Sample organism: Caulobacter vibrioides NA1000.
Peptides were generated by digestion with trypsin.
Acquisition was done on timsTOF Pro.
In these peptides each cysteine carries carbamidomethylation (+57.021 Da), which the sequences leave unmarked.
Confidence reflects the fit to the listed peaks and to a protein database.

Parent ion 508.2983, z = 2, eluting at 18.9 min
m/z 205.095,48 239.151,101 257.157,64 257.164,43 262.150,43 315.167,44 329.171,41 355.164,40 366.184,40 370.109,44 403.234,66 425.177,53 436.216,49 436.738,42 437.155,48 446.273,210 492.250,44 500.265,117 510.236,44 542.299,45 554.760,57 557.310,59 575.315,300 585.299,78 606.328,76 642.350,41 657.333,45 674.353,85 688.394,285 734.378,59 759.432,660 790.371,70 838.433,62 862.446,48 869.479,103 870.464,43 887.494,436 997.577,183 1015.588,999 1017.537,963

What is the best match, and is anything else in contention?
KQAIEALSR
Estimated probability: 0.99
Alternative assignments: -

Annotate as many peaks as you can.
239.15 (b2-H2O); 257.16 (b2); 262.15 (y2); 446.27 (y4); 557.31 (y5-H2O); 575.32 (y5); 688.39 (y6); 759.43 (y7); 869.48 (y8-H2O); 870.46 (y8-NH3); 887.49 (y8); 1015.59 (precursor)

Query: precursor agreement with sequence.
That is an error of -0.1 ppm, since the calculated m/z is 508.2984.

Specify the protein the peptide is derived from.
HemY domain membrane protein (CCNA_00073, A0A0H3C3P8), residues 82 to 90.